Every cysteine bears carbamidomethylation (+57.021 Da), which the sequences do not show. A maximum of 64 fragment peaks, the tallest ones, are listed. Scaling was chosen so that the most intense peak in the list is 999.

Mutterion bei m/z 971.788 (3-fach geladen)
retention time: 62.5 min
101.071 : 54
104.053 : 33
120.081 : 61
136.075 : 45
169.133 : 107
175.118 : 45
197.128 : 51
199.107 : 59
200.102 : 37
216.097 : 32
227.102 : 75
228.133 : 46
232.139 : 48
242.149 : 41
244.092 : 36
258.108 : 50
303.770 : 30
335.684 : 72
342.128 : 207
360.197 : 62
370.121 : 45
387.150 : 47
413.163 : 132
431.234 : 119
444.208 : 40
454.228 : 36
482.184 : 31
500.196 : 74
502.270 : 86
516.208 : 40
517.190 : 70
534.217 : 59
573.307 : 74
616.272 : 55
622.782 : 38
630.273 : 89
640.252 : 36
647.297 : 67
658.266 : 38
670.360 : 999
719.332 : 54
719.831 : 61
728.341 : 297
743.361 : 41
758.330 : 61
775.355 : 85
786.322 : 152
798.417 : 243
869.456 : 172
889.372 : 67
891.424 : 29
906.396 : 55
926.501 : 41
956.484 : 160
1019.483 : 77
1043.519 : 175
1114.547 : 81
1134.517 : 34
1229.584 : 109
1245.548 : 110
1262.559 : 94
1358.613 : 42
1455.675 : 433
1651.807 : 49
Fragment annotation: 175.118 -> y1 | 232.139 -> y2 | 360.197 -> y3 | 431.234 -> y4 | 502.270 -> y5 | 573.307 -> y6 | 670.360 -> y7 | 335.684 -> y7^2 | 798.417 -> y8 | 869.456 -> y9 | 956.484 -> y10 | 1043.519 -> y11 | 1114.547 -> y12 | 1229.584 -> y13 | 1358.613 -> y14 | 1455.675 -> y15 | 728.341 -> y15^2 | 1651.807 -> y17 | 258.108 -> b2 | 387.150 -> b3 | 534.217 -> b4 | 647.297 -> b5 | 775.355 -> b6 | 906.396 -> b7 | 1019.483 -> b8 | 1262.559 -> b10 | 719.332 -> y15-H2O^2 | 719.831 -> y15-NH3^2 | 370.121 -> b3-NH3 | 516.208 -> b4-H2O | 517.190 -> b4-NH3 | 630.273 -> b5-NH3 | 758.330 -> b6-NH3 | 889.372 -> b7-NH3 | 1245.548 -> b10-NH3 | 101.071 -> a1 | 169.133 -> internal PV-CO | 197.128 -> internal PV | 199.107 -> internal EP-CO | 200.102 -> internal AQ | 216.097 -> internal NE-CO | 227.102 -> internal EP | 228.133 -> internal LN | 242.149 -> internal IQ | 244.092 -> internal NE | 342.128 -> internal PED | 413.163 -> internal PEDA | 454.228 -> internal LNEP | 500.196 -> internal PEDAS | 104.053 -> immonium M | 120.081 -> immonium F
Candidate: QEEFIQMLNEPVPEDASSAQPAAAQGR
Estimated confidence: very likely
Alternatives: none found
Mods: none
Share of listed intensity explained: 90%
Backbone bonds with an ion: 23 of 26
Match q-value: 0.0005
Observed mass: 2912.342 Da

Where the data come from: Source organism: Actinia fragacea. Sample details: extract: SDT buffer protein extract, trypsin digest. Proteins were proteolysed with trypsin. The experiment used Q Exactive HF as its mass spectrometer.